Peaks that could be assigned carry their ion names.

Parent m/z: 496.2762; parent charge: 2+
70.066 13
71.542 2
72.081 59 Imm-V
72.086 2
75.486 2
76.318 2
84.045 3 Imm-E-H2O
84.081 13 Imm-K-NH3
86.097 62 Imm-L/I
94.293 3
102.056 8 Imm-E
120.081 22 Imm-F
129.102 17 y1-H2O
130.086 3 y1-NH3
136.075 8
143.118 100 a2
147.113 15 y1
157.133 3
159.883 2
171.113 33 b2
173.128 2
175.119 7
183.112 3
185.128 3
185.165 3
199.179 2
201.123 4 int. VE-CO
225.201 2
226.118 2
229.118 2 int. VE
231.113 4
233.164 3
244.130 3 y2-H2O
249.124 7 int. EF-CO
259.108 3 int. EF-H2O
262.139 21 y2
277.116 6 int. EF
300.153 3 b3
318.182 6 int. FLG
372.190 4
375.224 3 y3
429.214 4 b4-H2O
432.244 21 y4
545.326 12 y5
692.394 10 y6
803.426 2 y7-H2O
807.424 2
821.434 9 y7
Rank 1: AVEFLGLDK - 99%
Modified residues: none
Calculated mass: 990.5386 Da
Mass error: -0.8 ppm
Matched intensity: 86%
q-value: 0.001
Order not shown by the fragments: A1-V2

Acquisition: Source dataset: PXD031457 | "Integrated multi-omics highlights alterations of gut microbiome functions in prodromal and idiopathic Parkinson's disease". Sample conditions: organism: human gut metagenome; material: feces. enzyme=trypsin. Data were collected on Q Exactive HF.